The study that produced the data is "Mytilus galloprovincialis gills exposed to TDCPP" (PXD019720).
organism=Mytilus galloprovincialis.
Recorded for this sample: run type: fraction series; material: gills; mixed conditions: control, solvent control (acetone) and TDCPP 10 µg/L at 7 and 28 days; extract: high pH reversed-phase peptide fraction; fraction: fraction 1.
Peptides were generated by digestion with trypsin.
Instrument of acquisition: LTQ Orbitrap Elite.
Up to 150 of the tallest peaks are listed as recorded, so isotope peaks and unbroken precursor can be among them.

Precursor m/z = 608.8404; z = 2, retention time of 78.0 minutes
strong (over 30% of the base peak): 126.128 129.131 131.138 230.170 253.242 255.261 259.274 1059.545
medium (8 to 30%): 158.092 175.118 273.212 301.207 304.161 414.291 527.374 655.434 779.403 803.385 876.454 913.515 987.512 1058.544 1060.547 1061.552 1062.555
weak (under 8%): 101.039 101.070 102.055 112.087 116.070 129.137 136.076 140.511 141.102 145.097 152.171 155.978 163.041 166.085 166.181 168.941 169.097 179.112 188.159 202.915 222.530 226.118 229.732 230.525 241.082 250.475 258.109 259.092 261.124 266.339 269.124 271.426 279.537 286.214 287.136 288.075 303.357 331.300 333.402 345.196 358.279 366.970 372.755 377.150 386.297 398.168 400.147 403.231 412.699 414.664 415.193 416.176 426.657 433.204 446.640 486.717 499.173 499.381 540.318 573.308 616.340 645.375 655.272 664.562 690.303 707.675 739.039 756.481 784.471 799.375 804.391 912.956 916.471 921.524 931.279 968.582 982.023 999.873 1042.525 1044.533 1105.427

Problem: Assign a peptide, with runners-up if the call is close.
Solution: [TMT6plex]-ALLQEEER (confidence 99%)

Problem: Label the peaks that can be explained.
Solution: y1 +R 175.12 | y2 +E 304.16 | y3 +E 433.20 | y5 +QE 690.30 | y6 +L 803.39 | y7 +L 916.47 | b1 +[TMT6plex]-A 301.21 | b2 +L 414.29 | b3 +L 527.37 | b4 +Q 655.43 | b5 +E 784.47 | b6 +E 913.52 | y1-17 158.09 | y2-17 287.14 | y3-18 415.19 | y3-17 416.18 | a1 273.21 | a2 386.30 | a3 499.38 | a5 756.48 | imm. Q 101.07 | imm. E 102.06 | imm. R-17 112.09 | tag ion 230.17 | tag reporter 126.13 | tag reporter 129.13 | tag reporter 129.14 | tag reporter 131.14 | y6+i 804.39

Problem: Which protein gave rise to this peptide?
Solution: LTD domain-containing protein (MGAL_10B025541, A0A8B6BUK4), residues 587 to 594.

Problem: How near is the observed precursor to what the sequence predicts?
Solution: Error in ppm: 0.0 (calculated m/z 608.8404).

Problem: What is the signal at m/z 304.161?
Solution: The peak at m/z 304.161 comes from y2, that is, the last 2 residues (ER), charge 1+.

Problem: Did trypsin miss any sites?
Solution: Missed sites: 0.